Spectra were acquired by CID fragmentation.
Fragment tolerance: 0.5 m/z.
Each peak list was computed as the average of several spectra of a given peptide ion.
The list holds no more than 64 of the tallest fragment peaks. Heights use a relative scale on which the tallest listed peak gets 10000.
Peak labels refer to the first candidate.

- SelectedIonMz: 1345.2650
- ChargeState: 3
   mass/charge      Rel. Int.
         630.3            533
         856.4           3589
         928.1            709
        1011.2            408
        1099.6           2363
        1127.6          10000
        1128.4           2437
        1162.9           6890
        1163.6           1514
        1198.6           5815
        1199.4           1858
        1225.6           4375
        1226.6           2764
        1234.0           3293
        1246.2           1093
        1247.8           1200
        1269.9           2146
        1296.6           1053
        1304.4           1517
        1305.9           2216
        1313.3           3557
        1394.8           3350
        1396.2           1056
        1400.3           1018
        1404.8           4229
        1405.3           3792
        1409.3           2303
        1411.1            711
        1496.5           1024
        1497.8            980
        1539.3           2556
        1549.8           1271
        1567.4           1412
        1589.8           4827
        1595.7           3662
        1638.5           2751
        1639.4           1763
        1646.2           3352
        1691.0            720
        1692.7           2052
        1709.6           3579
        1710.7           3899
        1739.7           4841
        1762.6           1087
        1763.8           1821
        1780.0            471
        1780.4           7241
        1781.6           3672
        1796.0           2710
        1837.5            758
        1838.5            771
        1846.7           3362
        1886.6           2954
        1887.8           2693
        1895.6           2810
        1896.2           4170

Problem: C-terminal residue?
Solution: That is lysine (K).

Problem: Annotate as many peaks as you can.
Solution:
- y6, 630.3
- y8, 856.4
- y12, 1225.6
- y13, 1296.6
- y23²⁺, 1127.6
- y24²⁺, 1162.9
- y25²⁺, 1198.6
- y26²⁺, 1234.0
- y27²⁺, 1269.9
- y28²⁺, 1313.3
- y29²⁺, 1394.8
- y33²⁺, 1595.7
- y34²⁺, 1646.2
- y35²⁺, 1739.7
- y37²⁺, 1846.7
- b12, 1409.3
- b13, 1496.5
- b14, 1567.4
- b16, 1709.6
- b25²⁺, 1247.8
- b28²⁺, 1404.8
- b32²⁺, 1589.8
- b38²⁺, 1896.2
- b16-NH3, 1692.7
- b17-H2O, 1762.6
- b17-NH3, 1763.8
- b28-H2O²⁺, 1396.2
- b15 or b33²⁺, 1638.5
- y36²⁺ or b36²⁺, 1796.0
- y12 13C, 1226.6
- b16 13C, 1710.7

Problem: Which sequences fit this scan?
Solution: DNLTLWTSDAEYSAAAAGGNTEGAQENAPSNAPEGEAEPK (99%)

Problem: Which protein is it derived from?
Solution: Checkpoint signal transducer rad24 (rad24, P42656), residues 228 to 267.

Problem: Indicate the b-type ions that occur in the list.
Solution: b12, b13, b14, b16, b25, b28, b32 and b38.

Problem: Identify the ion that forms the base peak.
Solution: What appears at m/z 1127.6 is y23²⁺, namely the last 23 residues (GGNTEGAQENAPSNAPEGEAEPK), charge 2+.